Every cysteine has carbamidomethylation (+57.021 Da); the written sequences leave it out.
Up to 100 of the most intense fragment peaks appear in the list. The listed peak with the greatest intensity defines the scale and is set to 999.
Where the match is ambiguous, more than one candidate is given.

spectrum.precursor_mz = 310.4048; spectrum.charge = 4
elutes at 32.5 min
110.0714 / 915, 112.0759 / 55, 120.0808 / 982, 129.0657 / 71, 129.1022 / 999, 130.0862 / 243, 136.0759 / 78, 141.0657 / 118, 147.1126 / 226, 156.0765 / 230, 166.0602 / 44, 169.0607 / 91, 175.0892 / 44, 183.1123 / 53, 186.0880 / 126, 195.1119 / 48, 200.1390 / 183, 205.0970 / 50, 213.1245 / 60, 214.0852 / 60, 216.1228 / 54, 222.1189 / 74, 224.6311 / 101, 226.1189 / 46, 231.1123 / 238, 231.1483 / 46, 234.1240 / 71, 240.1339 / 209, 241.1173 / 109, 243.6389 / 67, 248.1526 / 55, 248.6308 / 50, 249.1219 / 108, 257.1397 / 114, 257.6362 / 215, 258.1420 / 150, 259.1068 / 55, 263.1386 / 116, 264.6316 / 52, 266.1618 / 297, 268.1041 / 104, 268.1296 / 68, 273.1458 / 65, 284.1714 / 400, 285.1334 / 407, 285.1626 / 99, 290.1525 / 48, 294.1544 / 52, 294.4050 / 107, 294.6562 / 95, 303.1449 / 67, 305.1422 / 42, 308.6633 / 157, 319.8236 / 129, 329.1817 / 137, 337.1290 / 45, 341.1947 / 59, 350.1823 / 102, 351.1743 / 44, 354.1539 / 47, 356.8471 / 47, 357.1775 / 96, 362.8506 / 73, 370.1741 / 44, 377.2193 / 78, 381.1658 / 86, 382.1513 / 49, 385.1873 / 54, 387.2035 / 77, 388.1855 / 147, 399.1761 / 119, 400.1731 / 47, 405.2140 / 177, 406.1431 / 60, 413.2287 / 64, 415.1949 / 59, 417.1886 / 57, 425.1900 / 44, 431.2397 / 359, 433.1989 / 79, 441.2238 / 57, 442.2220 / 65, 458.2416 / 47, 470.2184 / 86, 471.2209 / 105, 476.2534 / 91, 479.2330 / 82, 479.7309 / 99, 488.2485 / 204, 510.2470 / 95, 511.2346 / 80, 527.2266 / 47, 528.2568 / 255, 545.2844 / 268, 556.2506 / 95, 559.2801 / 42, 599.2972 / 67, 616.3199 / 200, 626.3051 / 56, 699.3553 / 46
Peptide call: AKEFM(+15.99)ANFHK
Conf.: confident
Mods: oxidation on M5
Elemental formula: C56H83N15O15S
Calculated mass: 1237.5914 Da
Error: -1.0 ppm
Bond coverage: 8 of 9
Protein match: Beta-1,4-galactosyltransferase 4 (B4GALT4, O60513)
Residues the ladder does not order: A1-K2
Peaks accounted for: 110.07 immonium H | 120.08 immonium F | 129.10 y(1)-H2O | 130.09 y(1)-NH3 | 147.11 y(1) | 183.11 b(2)-NH3 | 200.14 b(2) | 216.12 y(3)(2+) | 264.63 y(4)-NH3(2+) | 266.16 y(2)-H2O | 273.15 y(4)(2+) | 284.17 y(2) | 294.41 p-CH4SO(4+) | 294.66 p-CH4SO(4+) iso1 | 303.14 b(5)-H2O(2+) | 308.66 y(5)(2+) | 329.18 b(3) | 387.20 int(KEF-H2O) | 399.18 int(NFH) | 405.21 int(KEF) | 413.23 y(3)-H2O | 431.24 y(3) | 458.24 b(4)-H2O | 476.25 b(4) | 511.23 y(8)-H2O(2+) | 528.26 y(4)-NH3 | 545.28 y(4) | 599.30 y(5)-NH3 | 616.32 y(5) | 699.36 y(6)-CH4SO

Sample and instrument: The sample originates from Homo sapiens. The digesting enzyme was trypsin. Fragmented by HCD.